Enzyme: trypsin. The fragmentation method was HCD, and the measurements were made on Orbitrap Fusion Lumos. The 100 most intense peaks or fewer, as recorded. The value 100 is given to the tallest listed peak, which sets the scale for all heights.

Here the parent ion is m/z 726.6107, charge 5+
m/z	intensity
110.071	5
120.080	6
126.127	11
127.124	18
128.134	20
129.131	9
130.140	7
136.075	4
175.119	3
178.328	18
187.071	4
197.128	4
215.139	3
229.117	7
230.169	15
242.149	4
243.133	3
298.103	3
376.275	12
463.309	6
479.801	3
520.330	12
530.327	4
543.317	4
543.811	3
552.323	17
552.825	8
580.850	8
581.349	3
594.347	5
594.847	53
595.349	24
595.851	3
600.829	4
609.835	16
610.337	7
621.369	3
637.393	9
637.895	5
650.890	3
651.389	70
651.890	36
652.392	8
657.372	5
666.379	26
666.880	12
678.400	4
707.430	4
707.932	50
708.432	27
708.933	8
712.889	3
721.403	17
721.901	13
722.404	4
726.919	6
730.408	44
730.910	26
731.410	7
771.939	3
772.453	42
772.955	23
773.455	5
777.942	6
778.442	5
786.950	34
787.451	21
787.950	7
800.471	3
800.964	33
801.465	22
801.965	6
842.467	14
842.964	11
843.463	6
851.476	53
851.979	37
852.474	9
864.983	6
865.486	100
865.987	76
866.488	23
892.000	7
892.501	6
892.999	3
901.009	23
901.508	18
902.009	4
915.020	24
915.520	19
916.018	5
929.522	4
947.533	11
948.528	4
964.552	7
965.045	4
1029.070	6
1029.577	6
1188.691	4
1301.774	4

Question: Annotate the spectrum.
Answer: y1 +K(tmt) = 376.275, y2 +S = 463.309, y3 +G = 520.330, y5 +GT = 678.400, y8 +PAT = 947.533, y9^2 +R = 552.323, y10^2 +D = 609.835, y11^2 +I = 666.379, y12^2 +Q = 730.408, y13^2 +I = 786.950, y14^2 +E = 851.476, y15^2 +V = 901.009, b4^2 = 479.801, b5^2 +T = 530.327, b6 +E = 1188.691, b6^2 = 594.847, b7 +I = 1301.774, b7^2 = 651.389, b8^2 +I = 707.932, b9^2 +E = 772.453, b10^2 +G = 800.964, b11^2 +E = 865.486, b12^2 +V = 915.020, b13^2 +V = 964.552, b14^2 +E = 1029.070, y8-H2O = 929.522, y9-H2O^2 = 543.317, y9-NH3^2 = 543.811, y10-H2O^2 = 600.829, y11-H2O^2 = 657.372, y12-H2O^2 = 721.403, y13-H2O^2 = 777.942, y14-H2O^2 = 842.467, y15-H2O^2 = 892.000, EG internal = 187.071, EI-CO internal = 215.139, EV internal = 229.117, IQ internal = 242.149, EI internal = 243.133, cleaved tag = 230.169, reporter = 126.127, reporter = 127.124, reporter = 128.134, reporter = 129.131, reporter = 130.140, y9^2 isotope = 552.825, b6^2 isotope = 595.349, b6^2 2nd isotope = 595.851, y10^2 isotope = 610.337, b7^2 isotope = 651.890, b7^2 2nd isotope = 652.392, y11^2 isotope = 666.880, b8^2 isotope = 708.432, b8^2 2nd isotope = 708.933, y12-H2O^2 isotope = 721.901, y12-H2O^2 2nd isotope = 722.404, y12^2 isotope = 730.910, y12^2 2nd isotope = 731.410, b9^2 isotope = 772.955, b9^2 2nd isotope = 773.455, y13-H2O^2 isotope = 778.442, y13^2 isotope = 787.451, y13^2 2nd isotope = 787.950, b10^2 isotope = 801.465, b10^2 2nd isotope = 801.965, y14-H2O^2 isotope = 842.964, y14-H2O^2 2nd isotope = 843.463, y14^2 isotope = 851.979, y14^2 2nd isotope = 852.474, b11^2 isotope = 865.987, b11^2 2nd isotope = 866.488, y15-H2O^2 isotope = 892.501, y15-H2O^2 2nd isotope = 892.999, y15^2 isotope = 901.508, y15^2 2nd isotope = 902.009, b12^2 isotope = 915.520, b12^2 2nd isotope = 916.018, y8 isotope = 948.528, b13^2 isotope = 965.045, b14^2 isotope = 1029.577

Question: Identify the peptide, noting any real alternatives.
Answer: (tmt)-IK(tmt)EETEIIEGEVVEIQIDRPATGTGSK(tmt)
Confidence: very strong
Other contenders: nothing close